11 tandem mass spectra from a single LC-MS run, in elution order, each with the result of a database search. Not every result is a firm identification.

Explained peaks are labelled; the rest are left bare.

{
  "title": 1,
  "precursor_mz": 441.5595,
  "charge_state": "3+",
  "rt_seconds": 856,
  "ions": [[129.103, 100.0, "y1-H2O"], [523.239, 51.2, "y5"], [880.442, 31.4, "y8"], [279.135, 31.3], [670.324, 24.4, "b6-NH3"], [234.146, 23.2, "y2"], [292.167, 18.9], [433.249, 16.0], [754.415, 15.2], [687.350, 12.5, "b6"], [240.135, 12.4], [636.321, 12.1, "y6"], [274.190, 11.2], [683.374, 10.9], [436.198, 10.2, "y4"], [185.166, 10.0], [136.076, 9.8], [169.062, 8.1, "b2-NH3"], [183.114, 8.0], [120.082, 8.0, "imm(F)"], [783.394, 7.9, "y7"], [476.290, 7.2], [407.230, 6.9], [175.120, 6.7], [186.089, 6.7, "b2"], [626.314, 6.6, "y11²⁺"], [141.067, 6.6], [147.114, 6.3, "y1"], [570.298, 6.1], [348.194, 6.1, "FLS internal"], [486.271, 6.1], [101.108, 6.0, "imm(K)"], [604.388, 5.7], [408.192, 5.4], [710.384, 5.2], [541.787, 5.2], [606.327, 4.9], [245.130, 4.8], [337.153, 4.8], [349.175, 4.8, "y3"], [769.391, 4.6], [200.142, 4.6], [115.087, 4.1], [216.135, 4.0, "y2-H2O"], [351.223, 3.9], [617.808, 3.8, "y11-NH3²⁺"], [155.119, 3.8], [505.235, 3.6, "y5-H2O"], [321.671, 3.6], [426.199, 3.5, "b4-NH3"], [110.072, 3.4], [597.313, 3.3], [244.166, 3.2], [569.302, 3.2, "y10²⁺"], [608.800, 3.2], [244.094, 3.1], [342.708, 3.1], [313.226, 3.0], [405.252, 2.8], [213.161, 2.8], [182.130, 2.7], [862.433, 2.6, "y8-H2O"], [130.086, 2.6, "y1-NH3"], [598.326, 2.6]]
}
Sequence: ANEKPFLSSDSK
Match confidence: near certain, 99%

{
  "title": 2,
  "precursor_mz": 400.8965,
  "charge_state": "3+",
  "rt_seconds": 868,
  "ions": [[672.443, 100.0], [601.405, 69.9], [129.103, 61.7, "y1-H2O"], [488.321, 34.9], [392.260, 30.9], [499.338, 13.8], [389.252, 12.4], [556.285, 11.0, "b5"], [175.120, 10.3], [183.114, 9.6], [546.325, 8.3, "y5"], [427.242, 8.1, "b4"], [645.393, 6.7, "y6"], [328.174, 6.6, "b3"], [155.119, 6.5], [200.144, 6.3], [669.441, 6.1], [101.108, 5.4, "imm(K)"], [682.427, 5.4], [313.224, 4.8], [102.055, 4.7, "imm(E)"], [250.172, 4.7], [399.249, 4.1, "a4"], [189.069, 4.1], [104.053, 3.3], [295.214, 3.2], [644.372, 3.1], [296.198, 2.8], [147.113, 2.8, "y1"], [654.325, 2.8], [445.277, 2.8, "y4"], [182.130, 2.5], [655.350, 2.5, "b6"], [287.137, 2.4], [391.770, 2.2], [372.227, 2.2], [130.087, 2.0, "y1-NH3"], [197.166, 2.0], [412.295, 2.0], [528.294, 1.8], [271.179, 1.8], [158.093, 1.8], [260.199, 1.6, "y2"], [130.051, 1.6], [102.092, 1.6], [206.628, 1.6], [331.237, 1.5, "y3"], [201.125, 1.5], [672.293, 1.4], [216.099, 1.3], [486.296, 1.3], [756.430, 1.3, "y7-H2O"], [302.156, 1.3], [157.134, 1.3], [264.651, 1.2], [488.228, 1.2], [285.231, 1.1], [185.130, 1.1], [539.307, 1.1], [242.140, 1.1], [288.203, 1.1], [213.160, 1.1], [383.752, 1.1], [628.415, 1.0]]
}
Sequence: GRNVEVTNALK
Match confidence: very likely, 90%
Probably co-isolated: KAIVTLR/2 at m/z 400.77, with y1 175.120, y2 288.203, b3 313.224, y3 389.252, b4 412.295, y4 488.321, y5 601.405, y6 672.443

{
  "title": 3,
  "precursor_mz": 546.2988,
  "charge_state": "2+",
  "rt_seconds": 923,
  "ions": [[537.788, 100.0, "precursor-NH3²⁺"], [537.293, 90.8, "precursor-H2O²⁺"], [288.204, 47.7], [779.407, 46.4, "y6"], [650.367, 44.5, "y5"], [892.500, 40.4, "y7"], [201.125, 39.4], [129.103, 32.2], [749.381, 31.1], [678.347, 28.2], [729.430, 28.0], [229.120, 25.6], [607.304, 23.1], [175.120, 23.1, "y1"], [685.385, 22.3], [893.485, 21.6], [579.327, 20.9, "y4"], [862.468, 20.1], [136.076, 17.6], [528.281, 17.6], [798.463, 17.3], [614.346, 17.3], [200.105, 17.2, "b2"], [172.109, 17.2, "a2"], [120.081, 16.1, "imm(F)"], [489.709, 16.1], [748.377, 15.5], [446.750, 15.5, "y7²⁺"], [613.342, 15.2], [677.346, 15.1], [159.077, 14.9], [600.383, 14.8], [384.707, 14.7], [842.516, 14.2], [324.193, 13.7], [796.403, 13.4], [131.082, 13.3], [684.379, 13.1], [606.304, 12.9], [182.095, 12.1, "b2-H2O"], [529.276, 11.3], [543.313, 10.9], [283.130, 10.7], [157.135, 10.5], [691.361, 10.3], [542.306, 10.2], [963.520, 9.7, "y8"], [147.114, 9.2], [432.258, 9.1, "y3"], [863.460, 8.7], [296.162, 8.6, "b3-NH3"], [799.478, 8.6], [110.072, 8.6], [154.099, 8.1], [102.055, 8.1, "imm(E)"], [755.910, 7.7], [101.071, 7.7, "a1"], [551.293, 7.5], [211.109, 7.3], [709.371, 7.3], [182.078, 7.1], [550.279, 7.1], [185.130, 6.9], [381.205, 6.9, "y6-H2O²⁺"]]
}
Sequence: QAIEAFKER
Match confidence: near certain, 99%

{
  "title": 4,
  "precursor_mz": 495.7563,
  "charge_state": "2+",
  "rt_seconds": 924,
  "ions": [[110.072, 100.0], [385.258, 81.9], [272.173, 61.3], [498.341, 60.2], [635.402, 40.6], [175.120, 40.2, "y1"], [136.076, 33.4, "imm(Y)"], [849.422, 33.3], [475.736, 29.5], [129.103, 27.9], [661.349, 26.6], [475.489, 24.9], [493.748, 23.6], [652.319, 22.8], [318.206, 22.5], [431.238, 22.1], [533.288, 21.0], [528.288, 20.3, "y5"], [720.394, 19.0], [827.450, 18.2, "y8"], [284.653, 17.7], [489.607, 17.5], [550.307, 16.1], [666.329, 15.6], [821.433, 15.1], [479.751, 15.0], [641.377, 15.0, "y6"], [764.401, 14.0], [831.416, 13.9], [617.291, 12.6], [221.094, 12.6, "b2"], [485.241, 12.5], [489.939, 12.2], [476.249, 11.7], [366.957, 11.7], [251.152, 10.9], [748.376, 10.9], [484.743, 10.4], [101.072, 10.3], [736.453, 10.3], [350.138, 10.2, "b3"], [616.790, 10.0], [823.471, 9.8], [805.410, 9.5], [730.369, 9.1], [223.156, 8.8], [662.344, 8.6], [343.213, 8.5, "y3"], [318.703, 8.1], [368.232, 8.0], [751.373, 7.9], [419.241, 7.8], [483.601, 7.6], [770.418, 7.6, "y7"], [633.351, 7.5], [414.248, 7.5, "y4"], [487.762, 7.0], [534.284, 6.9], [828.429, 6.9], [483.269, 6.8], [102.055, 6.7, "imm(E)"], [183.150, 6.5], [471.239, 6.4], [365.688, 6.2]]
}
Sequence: YGELNAPAR
Match confidence: very likely, 90%
Probably co-isolated: RVYGGQSTHLPLR/3 at m/z 495.28, with y3 385.258, b3 419.241, y4 498.341, b5 533.288, y5 635.402, b6 661.349, y6 736.453, b7 748.376, b8 849.422

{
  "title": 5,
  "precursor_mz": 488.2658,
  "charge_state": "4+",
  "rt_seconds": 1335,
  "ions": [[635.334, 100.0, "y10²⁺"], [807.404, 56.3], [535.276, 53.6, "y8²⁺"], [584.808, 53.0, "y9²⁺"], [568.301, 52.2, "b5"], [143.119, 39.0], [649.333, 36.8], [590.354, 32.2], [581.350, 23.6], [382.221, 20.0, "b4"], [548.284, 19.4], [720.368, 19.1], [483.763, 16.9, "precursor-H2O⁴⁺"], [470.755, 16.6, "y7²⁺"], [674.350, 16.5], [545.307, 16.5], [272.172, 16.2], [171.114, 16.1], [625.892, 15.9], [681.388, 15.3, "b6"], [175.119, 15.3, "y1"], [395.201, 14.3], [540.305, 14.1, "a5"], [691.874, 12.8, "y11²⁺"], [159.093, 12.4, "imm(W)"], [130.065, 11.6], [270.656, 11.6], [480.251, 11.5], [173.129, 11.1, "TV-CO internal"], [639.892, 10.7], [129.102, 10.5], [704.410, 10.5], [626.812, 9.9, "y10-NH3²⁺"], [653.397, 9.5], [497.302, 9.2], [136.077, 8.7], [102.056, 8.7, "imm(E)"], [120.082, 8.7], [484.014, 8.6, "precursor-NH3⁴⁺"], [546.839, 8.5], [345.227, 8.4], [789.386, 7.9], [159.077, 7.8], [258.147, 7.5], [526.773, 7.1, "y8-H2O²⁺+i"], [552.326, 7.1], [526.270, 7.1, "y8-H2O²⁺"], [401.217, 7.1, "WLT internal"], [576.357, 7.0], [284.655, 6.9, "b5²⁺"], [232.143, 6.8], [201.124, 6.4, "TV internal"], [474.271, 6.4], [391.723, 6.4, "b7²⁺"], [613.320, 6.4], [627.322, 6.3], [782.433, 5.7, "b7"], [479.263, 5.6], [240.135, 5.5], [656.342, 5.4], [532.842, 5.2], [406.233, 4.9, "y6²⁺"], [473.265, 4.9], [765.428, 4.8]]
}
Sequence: RPAGWLTVEETHRLER
Match confidence: near certain, 99%

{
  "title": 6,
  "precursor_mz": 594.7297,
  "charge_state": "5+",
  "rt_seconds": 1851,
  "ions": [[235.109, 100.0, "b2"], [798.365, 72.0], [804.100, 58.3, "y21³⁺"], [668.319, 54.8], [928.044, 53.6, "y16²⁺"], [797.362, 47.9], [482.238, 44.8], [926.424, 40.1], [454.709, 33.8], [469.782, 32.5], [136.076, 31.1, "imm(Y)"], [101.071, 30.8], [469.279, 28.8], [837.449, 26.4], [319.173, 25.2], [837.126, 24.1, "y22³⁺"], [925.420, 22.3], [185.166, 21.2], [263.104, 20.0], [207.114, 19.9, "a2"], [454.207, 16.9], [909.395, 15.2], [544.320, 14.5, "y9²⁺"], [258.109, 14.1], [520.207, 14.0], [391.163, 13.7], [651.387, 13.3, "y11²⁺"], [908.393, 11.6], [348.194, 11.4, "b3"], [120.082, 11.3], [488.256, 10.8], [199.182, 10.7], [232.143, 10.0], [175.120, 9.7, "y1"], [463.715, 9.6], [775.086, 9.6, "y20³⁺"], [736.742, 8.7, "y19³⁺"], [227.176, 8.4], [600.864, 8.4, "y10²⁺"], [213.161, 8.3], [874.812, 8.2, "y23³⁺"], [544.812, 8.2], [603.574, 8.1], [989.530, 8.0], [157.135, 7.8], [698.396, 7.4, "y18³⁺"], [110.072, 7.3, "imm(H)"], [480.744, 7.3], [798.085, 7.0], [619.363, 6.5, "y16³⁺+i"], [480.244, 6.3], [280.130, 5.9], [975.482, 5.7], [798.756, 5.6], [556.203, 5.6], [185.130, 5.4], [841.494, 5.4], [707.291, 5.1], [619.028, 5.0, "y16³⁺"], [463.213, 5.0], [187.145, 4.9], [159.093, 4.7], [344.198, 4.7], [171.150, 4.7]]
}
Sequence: YAILVSDDTHPETLLTLGHLNHVVRR
Match confidence: very likely, 90%

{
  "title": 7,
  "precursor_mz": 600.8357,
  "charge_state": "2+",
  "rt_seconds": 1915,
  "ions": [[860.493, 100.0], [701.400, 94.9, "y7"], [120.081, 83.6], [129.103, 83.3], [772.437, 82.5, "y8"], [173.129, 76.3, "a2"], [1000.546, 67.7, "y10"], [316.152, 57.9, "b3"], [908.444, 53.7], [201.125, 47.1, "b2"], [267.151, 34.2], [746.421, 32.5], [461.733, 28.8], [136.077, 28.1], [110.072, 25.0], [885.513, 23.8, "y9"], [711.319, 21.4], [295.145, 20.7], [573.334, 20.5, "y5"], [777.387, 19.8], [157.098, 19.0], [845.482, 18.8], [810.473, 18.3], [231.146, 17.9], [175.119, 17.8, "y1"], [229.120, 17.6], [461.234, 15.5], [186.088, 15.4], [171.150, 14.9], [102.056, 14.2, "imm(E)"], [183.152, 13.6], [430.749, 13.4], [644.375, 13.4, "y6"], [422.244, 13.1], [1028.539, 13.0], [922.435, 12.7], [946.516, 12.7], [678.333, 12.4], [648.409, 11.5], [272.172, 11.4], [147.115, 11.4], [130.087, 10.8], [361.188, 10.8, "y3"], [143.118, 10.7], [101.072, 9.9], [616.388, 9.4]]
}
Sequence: SIDLAGALVEGR
Match confidence: near certain, 99%

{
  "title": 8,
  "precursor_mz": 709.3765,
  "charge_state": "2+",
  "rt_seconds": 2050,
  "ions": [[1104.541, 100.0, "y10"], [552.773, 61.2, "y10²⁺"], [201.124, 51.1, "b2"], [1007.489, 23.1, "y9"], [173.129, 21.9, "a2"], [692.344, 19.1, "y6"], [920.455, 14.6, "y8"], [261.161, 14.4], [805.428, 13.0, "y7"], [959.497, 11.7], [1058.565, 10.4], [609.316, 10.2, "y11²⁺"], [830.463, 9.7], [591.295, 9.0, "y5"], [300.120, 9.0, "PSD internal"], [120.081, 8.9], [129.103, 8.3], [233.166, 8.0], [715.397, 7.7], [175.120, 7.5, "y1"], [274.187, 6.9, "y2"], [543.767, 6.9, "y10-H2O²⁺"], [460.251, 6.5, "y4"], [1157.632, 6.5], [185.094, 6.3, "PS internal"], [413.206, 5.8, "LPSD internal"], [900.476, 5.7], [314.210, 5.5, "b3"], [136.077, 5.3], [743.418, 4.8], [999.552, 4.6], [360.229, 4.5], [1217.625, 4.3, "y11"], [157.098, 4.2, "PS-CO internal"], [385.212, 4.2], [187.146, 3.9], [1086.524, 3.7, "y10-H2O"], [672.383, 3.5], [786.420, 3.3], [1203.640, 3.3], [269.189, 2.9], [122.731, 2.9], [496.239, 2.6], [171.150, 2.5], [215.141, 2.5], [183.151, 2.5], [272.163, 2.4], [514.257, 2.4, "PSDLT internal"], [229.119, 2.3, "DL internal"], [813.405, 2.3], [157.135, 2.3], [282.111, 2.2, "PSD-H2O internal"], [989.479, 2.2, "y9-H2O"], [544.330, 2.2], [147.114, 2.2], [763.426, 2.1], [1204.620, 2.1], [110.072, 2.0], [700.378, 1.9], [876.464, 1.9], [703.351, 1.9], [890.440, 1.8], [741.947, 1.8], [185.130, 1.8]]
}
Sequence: SLLPSDLTMGEVR
Match confidence: near certain, 99%
Probably co-isolated: TLGFVNAPALMQR/2 at m/z 709.39, with b2 215.141, b3 272.163, y6 715.397, y8 900.476, y9 999.552, y11 1203.640

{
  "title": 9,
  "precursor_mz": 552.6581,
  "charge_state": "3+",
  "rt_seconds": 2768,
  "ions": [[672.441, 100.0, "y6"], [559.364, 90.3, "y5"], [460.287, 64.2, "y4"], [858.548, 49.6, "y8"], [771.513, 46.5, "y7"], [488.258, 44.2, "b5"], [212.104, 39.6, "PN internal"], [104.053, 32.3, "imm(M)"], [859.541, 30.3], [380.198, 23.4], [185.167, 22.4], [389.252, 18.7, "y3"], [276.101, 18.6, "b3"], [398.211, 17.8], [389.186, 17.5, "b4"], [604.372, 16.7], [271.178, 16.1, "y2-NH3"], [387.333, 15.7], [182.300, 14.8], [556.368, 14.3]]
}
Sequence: MSGLVPNVSVIVATIR
Match confidence: near certain, 99%

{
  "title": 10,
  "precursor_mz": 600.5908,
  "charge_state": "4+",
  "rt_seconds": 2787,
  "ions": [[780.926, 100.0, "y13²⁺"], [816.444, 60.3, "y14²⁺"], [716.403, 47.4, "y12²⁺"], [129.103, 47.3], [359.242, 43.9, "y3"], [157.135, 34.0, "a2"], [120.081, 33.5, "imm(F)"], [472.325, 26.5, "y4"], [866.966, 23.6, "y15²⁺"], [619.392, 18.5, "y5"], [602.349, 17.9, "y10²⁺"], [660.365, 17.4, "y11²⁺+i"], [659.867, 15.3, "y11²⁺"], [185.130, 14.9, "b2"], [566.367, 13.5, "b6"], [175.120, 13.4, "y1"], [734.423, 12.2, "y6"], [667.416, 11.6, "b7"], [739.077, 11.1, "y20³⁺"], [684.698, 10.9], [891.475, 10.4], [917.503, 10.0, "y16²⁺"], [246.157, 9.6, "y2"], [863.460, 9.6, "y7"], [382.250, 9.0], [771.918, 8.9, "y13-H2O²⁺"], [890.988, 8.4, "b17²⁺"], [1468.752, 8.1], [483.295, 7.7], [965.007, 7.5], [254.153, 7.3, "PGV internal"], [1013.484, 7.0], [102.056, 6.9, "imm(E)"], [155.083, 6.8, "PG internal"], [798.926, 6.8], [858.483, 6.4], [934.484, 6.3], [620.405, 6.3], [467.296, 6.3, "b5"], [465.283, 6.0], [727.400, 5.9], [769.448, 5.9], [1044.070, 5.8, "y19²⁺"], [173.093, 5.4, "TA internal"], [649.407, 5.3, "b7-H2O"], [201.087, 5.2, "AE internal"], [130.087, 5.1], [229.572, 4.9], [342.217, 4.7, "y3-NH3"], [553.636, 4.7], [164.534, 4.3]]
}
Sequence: AIKPGVTTAELDRLAEDFILAR
Match confidence: near certain, 99%

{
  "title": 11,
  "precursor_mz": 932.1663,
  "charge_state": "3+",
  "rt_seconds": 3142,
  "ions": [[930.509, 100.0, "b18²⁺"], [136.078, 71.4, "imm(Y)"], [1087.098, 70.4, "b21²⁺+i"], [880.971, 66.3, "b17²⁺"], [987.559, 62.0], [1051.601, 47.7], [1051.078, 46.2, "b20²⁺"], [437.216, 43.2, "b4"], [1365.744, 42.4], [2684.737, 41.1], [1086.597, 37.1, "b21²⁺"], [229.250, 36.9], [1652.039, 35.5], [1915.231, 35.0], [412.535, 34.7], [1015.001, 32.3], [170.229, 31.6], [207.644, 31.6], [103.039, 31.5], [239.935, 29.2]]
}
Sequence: DIAHPINSSARAIIETAVLQAYEQAI
Match confidence: toss-up, 60%

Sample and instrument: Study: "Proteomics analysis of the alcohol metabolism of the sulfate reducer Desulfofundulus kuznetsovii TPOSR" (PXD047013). Organism: Desulfofundulus sp. TPOSR. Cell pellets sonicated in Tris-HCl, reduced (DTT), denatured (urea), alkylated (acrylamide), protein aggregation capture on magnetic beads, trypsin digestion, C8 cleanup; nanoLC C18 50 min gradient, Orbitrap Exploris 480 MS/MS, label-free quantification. The sample: strain: TPOSR (DSM 110707); genome: GCF_011393055.1; material: cells; treatment: lactate (20 mM) as electron donor; time: mid-exponential phase. Digestion of the proteins employed trypsin. Fragmentation by HCD; spectra measured on Orbitrap Exploris 480.